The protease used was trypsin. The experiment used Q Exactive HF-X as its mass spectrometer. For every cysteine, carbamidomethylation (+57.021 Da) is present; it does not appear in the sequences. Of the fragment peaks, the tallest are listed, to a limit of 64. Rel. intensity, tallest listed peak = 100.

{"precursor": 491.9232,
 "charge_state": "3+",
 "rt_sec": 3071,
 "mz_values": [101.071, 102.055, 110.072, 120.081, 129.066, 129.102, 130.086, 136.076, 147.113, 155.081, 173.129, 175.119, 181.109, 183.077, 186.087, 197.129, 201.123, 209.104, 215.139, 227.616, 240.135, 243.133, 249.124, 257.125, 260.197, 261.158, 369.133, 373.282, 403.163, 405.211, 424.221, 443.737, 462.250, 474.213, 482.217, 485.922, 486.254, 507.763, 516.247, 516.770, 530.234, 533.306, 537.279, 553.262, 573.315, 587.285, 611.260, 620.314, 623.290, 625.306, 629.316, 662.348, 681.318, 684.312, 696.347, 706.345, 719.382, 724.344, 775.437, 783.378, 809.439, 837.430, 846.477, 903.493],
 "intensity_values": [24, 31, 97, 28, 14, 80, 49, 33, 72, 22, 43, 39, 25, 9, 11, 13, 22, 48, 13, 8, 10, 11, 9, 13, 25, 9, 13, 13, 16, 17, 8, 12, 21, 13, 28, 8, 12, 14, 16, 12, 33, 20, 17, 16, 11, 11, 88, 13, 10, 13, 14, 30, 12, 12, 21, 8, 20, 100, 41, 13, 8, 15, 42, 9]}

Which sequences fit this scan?
QAEIEQIEKTER
Estimated confidence: secure, 99%

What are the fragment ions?
101.071: a1+; 102.055: imm. E; 175.119: y1+; 183.077: b2-NH3+; 405.211: y3+; 424.221: b4-H2O+; 443.737: y7-NH3++; 485.922: p-H2O+++; 486.254: p-NH3+++; 507.763: y8-H2O++; 516.770: y8++; 533.306: y4+; 553.262: b5-H2O+; 573.315: y9++; 629.316: y10-NH3++; 662.348: y5+; 681.318: b6-H2O+; 775.437: y6+; 903.493: y7+

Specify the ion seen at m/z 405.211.
Identity of m/z 405.211: y3+ - the last 3 residues (TER), charge 1+.